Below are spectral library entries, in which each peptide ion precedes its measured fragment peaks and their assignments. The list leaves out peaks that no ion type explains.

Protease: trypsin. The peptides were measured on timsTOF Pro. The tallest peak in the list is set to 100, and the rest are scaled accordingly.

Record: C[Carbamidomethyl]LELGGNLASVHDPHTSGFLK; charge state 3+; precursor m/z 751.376
246.126,13 [a2]
274.117,9 [b2]
342.172,4 [int(LGGN)]
403.167,35 [b3]
516.242,6 [b4]
551.309,5 [y5]
617.315,10 [b12-H2O++]
652.362,7 [y6]
683.818,5 [b13++]
698.359,16 [y13++]
851.396,13 [b16++]
886.473,35 [y8]
916.981,9 [y18-NH3++]
981.006,15 [y19-H2O++]
1001.498,13 [y9]
1138.566,7 [y10]
1718.852,14 [y17-H2O]
1736.869,100 [y17]
1849.950,54 [y18]
1960.992,13 [y19-H2O]
1978.991,82 [y19]
2092.082,9 [y20]
Estimated probability: 99%

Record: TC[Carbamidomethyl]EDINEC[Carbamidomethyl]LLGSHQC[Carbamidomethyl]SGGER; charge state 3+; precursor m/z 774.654
234.088,2 [a2]
262.082,2 [b2]
391.122,4 [b3]
405.106,2 [int(C[Carbamidomethyl]ED)]
418.204,2 [y4]
472.204,2 [int(EDIN)]
505.240,2 [y5]
506.155,11 [b4]
528.722,2 [y10-H2O++]
591.241,5 [a5]
619.237,6 [b5]
650.801,8 [y12++]
665.266,7 [y6]
733.289,6 [b6]
765.329,2 [b13++]
786.836,2 [y14-NH3++]
793.324,8 [y7]
852.361,29 [y15++]
930.378,2 [y8]
1005.323,2 [b8-NH3]
1017.407,2 [y9]
1074.432,27 [y10]
1187.526,4 [y11]
1300.603,8 [y12]
1460.630,24 [y13]
1589.672,22 [y14]
1686.693,10 [y15-NH3]
1703.713,61 [y15]
1816.797,27 [y16]
1931.826,37 [y17]
2042.850,13 [y18-H2O]
2060.868,100 [y18]
2220.903,6 [y19]
2321.948,41 [parent]
Estimated probability: 99%

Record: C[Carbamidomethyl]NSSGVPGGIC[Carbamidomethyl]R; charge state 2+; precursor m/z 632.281
275.077,4 [b2]
318.118,1 [y2-NH3]
330.167,2 [y6++]
344.100,1 [b3-H2O]
362.113,5 [b3]
432.122,1 [b4-NH3]
485.216,3 [int(PGGIC[Carbamidomethyl])]
488.153,2 [b5-H2O]
489.138,3 [b5-NH3]
506.163,3 [b5]
545.251,2 [y5-NH3]
562.276,5 [y5]
587.221,1 [b6-H2O]
588.206,2 [b6-NH3]
642.299,9 [y6-NH3]
659.327,100 [y6]
758.396,7 [y7]
815.413,15 [y8]
902.448,8 [y9]
989.475,19 [y10]
Estimated probability: 99%

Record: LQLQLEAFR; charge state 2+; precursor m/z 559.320
242.148,3 [b2]
305.154,3 [y2-NH3]
322.184,4 [y2]
353.178,6 [int(QLE-H2O)]
355.232,5 [b3]
370.208,3 [int(QLQ)]
371.189,3 [int(QLE)]
393.222,16 [y3]
466.269,3 [b4-NH3]
505.239,2 [y4-NH3]
522.263,17 [y4]
635.348,62 [y5]
763.407,54 [y6]
859.470,3 [y7-NH3]
876.490,100 [y7]
987.521,14 [y8-NH3]
1004.541,4 [y8]
Estimated probability: 99%